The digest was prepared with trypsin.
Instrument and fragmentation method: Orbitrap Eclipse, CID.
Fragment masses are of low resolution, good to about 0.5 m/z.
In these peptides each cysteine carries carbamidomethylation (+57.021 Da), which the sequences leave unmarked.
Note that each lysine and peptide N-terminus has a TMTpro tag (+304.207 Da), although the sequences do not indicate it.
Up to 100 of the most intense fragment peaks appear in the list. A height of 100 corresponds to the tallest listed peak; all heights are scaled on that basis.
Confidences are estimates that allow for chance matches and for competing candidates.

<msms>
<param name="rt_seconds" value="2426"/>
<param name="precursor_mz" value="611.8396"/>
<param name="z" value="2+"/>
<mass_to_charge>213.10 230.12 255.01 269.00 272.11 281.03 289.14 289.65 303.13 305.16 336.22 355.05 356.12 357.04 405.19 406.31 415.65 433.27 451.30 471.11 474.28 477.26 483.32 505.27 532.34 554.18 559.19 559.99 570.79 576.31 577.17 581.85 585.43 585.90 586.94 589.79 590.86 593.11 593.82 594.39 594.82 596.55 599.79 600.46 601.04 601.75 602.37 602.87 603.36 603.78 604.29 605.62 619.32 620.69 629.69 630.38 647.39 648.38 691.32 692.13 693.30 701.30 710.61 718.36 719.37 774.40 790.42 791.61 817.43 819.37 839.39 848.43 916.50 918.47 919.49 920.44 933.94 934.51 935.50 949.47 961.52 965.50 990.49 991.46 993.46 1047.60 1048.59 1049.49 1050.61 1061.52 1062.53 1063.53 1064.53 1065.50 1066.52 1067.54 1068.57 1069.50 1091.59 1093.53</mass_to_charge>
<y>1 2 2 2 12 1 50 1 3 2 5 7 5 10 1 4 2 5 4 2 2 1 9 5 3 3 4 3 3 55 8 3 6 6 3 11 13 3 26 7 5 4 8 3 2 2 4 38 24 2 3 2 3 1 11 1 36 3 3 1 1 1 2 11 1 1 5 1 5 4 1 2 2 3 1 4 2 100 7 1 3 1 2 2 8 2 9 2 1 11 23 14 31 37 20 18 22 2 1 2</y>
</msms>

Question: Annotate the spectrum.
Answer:
mz,ion
289.14,y6^2
433.27,b1
532.34,b2
576.31,y6
577.17,y6 isotope
602.87,precursor-H2O^2
619.32,a3
647.39,b3
648.38,b3 isotope
691.32,y7
692.13,y7 isotope
790.42,y8
791.61,y8 isotope
961.52,b7
1048.59,b8
1049.49,b8 isotope

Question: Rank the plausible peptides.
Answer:
1. QVDGSGLSR, high

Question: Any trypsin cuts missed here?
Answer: None were missed.

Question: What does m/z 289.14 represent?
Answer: mz=289.14; ion=y6^2; description=the last 6 residues (GSGLSR), charge 2+